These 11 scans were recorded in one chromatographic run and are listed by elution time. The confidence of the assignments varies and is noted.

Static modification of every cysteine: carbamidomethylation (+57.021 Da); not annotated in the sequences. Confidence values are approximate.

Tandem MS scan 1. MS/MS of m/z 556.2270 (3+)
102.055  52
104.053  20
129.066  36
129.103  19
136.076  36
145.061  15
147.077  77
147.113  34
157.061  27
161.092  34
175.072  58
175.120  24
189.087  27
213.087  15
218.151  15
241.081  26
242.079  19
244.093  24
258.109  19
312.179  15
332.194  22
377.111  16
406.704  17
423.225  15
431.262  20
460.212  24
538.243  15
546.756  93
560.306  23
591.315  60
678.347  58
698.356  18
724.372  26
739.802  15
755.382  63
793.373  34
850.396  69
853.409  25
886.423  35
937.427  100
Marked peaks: 175.120 is y1 +R; 312.179 is y2 +H; 698.356 is y6; 755.382 is y7 +G; 886.423 is y8 +M; 739.802 is y13++; 189.087 is b2 +TS; 258.109 is b3-H2O; 161.092 is a2; 377.111 is int SEC; 102.055 is imm(E); 104.053 is imm(M)
Best candidate: TSSECSEMGGTEVHR
Chance of being right: 0.90
Intensity explained: 25%
Backbone bonds with an ion: 6 of 14
From protein: La-related protein 7 (LARP7, A0A8V0XBH7)
Protein's organism: Gallus gallus
Precursor neutral mass: 1665.659 Da

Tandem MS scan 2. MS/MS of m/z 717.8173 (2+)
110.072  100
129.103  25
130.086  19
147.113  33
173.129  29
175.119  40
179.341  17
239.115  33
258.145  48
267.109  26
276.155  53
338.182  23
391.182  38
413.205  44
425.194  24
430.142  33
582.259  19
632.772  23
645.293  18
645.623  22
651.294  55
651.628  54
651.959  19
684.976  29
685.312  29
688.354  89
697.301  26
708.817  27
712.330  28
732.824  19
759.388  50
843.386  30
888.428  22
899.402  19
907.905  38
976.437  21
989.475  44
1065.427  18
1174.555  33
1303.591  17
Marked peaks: 175.119 is y1 +R; 1065.427 is y10; 843.386 is b8; 239.115 is b2-H2O; 708.817 is parent-H2O++
Best candidate: QQLSAAEDCGEAR
Chance of being right: 0.65
Next best: MPEVNMDNLDEK, probability 0.20
Another sequence also explains some of the peaks.
Precursor neutral mass: 1433.620 Da

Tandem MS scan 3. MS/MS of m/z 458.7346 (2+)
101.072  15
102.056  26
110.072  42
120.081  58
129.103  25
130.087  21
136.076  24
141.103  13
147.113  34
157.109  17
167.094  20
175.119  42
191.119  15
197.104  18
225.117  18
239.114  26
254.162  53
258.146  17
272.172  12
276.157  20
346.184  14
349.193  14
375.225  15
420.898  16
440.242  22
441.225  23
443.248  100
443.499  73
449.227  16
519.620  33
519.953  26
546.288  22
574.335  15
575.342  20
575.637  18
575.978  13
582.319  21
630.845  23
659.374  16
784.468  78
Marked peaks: 147.113 is y1 +K; 276.157 is y2 +E; 375.225 is y3 +V; 575.342 is y5 +SL; 129.103 is y1-H2O; 130.087 is y1-NH3; 258.146 is y2-H2O; 101.072 is imm(Q); 102.056 is imm(E)
Best candidate: (-17.03)-QTESLVEK
Chance of being right: 0.90
Intensity explained: 18%
Backbone bonds with an ion: 4 of 7
Precursor neutral mass: 915.455 Da

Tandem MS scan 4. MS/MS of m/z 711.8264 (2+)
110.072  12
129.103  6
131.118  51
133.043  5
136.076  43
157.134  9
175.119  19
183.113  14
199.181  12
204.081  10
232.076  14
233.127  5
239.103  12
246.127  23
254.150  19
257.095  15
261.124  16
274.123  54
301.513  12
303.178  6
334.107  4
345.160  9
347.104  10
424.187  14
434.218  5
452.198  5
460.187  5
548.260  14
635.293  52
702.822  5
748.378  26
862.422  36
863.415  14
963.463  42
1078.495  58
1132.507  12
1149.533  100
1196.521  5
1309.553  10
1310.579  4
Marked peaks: 175.119 is y1 +R; 303.178 is y2 +Q; 434.218 is y3 +M; 548.260 is y4 +N; 635.293 is y5 +S; 748.378 is y6 +L; 862.422 is y7 +N; 963.463 is y8 +T; 1078.495 is y9 +D; 1149.533 is y10 +A; 1309.553 is y11 +C; 274.123 is b2 +LC; 345.160 is b3 +A; 460.187 is b4 +D; 1132.507 is y10-NH3; 246.127 is a2; 702.822 is parent-H2O++; 204.081 is int CA-CO; 232.076 is int CA; 347.104 is int CAD; 133.043 is imm(C(cam))
Best candidate: LCADTNLSNMQR
Chance of being right: 0.99
Intensity explained: 65%
Backbone bonds with an ion: 11 of 11
From protein: Importin-5 (IPO5, A0A8V0XP15)
Protein's organism: Gallus gallus
Precursor neutral mass: 1421.638 Da

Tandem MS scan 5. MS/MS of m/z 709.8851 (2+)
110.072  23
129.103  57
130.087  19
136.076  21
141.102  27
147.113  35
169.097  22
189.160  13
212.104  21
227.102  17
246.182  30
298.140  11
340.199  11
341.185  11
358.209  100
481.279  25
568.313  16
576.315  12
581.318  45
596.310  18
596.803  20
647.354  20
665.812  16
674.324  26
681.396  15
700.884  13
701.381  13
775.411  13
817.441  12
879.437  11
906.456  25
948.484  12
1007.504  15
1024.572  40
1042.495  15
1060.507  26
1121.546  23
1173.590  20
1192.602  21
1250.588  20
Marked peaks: 147.113 is y1 +K; 246.182 is y2 +V; 1024.572 is y10; 581.318 is y11++ +H; 1060.507 is b11; 1173.590 is b12 +I; 130.087 is y1-NH3; 879.437 is b10-H2O; 1042.495 is b11-H2O; 129.103 is a2; 700.884 is parent-H2O++; 110.072 is imm(H); 136.076 is imm(Y); 701.381 is parent-H2O++ iso1
Best candidate: VGTHGGTLSSYIVK
Chance of being right: 0.90
Intensity explained: 41%
Backbone bonds with an ion: 5 of 13
Precursor neutral mass: 1417.756 Da

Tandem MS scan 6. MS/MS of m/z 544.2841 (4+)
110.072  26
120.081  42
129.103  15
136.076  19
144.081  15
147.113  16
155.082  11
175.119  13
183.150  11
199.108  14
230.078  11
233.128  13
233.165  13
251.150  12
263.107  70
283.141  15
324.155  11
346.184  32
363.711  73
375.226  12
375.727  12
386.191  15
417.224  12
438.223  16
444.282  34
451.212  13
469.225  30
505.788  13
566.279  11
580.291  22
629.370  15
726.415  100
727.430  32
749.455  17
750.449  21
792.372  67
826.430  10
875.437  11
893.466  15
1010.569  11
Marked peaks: 175.119 is y1 +R; 346.184 is y4 +GGG; 386.191 is y9++; 893.466 is b9; 438.223 is b9-H2O++; 110.072 is imm(H)
Best candidate: VAQHVVGMAPLSVGGPGGDVGGGR
Chance of being right: 0.60
Precursor neutral mass: 2173.107 Da

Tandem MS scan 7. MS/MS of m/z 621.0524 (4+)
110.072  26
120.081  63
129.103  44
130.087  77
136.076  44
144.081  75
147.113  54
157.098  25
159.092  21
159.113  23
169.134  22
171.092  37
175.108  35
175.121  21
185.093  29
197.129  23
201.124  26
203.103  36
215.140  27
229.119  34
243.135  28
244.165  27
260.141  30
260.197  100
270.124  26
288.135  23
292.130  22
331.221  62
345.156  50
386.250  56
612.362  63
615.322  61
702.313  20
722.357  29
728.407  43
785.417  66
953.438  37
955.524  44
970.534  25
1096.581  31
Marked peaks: 147.113 is y1 +K; 260.197 is y2 +L; 722.357 is y18+++; 203.103 is b2 +TT; 129.103 is y1-H2O; 130.087 is y1-NH3; 185.093 is b2-H2O; 175.108 is a2; 110.072 is imm(H); 120.081 is imm(F); 136.076 is imm(Y)
Best candidate: TTNPVFNHTMVYDGFRPEDLK
Chance of being right: 0.60
Precursor neutral mass: 2480.180 Da

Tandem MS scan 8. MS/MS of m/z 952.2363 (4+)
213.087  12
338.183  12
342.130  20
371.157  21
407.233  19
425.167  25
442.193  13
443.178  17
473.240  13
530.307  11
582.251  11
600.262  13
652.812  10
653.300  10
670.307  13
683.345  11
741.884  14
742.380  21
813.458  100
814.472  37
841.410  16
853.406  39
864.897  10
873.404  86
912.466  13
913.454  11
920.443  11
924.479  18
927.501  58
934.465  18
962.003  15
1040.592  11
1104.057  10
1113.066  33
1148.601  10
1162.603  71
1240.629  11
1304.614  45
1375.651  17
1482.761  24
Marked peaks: 530.307 is y4; 813.458 is y7 +PSV; 407.233 is y7++; 927.501 is y8 +N; 1040.592 is y9 +L; 1482.761 is y13; 741.884 is y13++; 338.183 is b3 +TVH; 912.466 is b17++; 962.003 is b18++ +V; 1113.066 is b21++ +TSN; 742.380 is b21+++; 1162.603 is b22++ +V; 1104.057 is b21-H2O++; 213.087 is int PD; 342.130 is int PDE; 443.178 is int PDET; 670.307 is int PDETLN
Best candidate: TVHVMQPLHTLTEGHAAVTSNVPDETLNPSVQNIR
Chance of being right: 0.90
Intensity explained: 51%
Backbone bonds with an ion: 9 of 34
From protein: E74 like ETS transcription factor 1 (ELF1, A0A8V0XCD1)
Protein's organism: Gallus gallus
Precursor neutral mass: 3804.916 Da

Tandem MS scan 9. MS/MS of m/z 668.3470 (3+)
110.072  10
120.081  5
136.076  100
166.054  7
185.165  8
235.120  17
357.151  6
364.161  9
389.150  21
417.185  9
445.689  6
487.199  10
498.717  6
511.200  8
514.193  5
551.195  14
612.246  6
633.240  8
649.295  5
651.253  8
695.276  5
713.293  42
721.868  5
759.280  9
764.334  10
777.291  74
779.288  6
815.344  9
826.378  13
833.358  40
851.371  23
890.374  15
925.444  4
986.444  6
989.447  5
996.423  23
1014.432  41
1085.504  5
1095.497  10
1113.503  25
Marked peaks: 721.868 is y13++; 185.165 is a2; 136.076 is imm(Y)
Best candidate: VLNYAPGPLDTDM(+15.99)QLLAR
Chance of being right: 0.60
Precursor neutral mass: 2002.019 Da

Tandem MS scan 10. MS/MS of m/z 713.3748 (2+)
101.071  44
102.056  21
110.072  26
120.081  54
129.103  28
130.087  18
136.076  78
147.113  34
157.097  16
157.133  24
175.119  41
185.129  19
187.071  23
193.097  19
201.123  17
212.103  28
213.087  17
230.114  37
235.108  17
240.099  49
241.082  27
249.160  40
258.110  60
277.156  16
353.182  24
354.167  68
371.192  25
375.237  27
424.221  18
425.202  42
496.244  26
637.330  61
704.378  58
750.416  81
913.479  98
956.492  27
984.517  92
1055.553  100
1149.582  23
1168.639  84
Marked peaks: 175.119 is y1 +R; 375.237 is y3 +TV; 637.330 is y5 +FD; 750.416 is y6 +I; 913.479 is y7 +Y; 984.517 is y8 +A; 1055.553 is y9 +A; 1168.639 is y10 +L; 258.110 is b2 +QE; 371.192 is b3 +L; 240.099 is b2-H2O; 241.082 is b2-NH3; 353.182 is b3-H2O; 354.167 is b3-NH3; 424.221 is b4-H2O; 425.202 is b4-NH3; 496.244 is b5-NH3; 101.071 is a1; 230.114 is a2; 157.133 is int LA-CO; 185.129 is int LA; 201.123 is int TV; 235.108 is int AY; 249.160 is int YI-CO; 277.156 is int YI; 102.056 is imm(E); 120.081 is imm(F); 136.076 is imm(Y)
Best candidate: QELAAYIFDTVR
Chance of being right: 0.99
Intensity explained: 80%
Backbone bonds with an ion: 8 of 11
From protein: GB1/RHD3-type G domain-containing protein (GBP4L, A0A8V1ADN6)
Protein's organism: Gallus gallus
Precursor neutral mass: 1424.735 Da

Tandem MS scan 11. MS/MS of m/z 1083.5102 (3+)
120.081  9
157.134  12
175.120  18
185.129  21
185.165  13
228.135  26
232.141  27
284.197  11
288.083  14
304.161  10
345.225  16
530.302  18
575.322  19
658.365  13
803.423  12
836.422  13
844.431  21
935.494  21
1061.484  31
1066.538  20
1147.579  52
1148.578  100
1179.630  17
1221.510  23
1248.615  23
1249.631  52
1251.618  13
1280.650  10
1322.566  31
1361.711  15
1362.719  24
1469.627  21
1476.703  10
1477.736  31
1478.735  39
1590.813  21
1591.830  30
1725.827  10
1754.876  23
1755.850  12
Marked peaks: 175.120 is y1 +R; 232.141 is y2 +G; 345.225 is y3 +L; 530.302 is y5 +GQ; 658.365 is y6 +Q; 844.431 is y8 +GE; 1061.484 is y10 +GC; 1221.510 is y11 +C; 1322.566 is y12 +T; 1469.627 is y13 +F; 836.422 is b8; 935.494 is b9 +V; 1066.538 is b10 +M; 1179.630 is b11 +L; 1361.711 is b13-H2O; 1362.719 is b13-NH3; 1477.736 is b14-NH3; 185.165 is a2; 288.083 is int DGD; 120.081 is imm(F); 1478.735 is b14-NH3 iso1
Best candidate: IVSGNDHLVMLTVDGDLFTCGCGEQGQLGR
Chance of being right: 0.99
Intensity explained: 48%
Backbone bonds with an ion: 14 of 29
From protein: Regulator of chromosome condensation (RCC1, A0A8V0Z0C9)
Protein's organism: Gallus gallus
Precursor neutral mass: 3247.509 Da

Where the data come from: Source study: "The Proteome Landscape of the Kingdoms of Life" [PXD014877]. The sample: organism: Gallus gallus; fraction: high-pH fraction 7. Peptides were generated by digestion with trypsin. Spectra were recorded on Q Exactive using HCD fragmentation.